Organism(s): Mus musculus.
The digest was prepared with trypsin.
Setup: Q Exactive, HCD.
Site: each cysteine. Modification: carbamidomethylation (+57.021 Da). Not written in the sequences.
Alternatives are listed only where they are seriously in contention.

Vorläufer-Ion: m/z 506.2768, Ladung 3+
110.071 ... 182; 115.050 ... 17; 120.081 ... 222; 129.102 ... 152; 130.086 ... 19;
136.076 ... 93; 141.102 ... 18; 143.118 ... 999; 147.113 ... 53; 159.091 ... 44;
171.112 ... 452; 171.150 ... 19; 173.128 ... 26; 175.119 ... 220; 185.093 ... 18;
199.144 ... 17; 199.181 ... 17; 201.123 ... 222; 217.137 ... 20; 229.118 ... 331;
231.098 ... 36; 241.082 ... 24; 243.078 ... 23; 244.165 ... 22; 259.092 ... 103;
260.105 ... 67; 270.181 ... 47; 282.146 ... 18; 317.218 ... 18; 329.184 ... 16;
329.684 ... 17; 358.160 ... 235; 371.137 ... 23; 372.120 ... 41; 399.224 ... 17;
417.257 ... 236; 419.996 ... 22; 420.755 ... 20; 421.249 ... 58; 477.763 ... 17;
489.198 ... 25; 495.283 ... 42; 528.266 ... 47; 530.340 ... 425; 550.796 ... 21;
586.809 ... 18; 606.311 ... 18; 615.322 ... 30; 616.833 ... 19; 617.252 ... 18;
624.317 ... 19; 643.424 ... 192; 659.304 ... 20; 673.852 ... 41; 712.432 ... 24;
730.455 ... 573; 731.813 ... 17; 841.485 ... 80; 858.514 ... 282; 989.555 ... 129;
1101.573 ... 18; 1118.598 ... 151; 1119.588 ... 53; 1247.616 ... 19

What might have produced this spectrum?
AVVEEMQSLLK(gg)R (confident, 99%)

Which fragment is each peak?
175.119: y1; 417.257: y2; 530.340: y3; 643.424: y4; 730.455: y5; 858.514: y6; 989.555: y7; 495.283: y7++; 1118.598: y8; 673.852: y10++; 171.112: b2; 270.181: b3; 399.224: b4; 528.266: b5; 659.304: b6; 841.485: y6-NH3; 420.755: y6-H2O++; 421.249: y6-NH3++; 1101.573: y8-NH3; 550.796: y8-H2O++; 615.322: y9-H2O++; 143.118: a2; 171.150: VV-CO internal; 173.128: SL-CO internal; 199.144: VV internal; 201.123: SL internal; 229.118: VE internal; 231.098: EE-CO internal; 241.082: EE-H2O internal; 259.092: EE internal; 260.105: MQ internal; 329.184: QSL internal; 358.160: VEE internal; 489.198: VEEM internal

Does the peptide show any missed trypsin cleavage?
No, none.

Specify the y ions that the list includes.
y1, y2, y3, y4, y5, y6, y7, y8 and y10.

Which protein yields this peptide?
Transducin beta-like protein 2 (Tbl2, Q9R099), residues 402 to 413.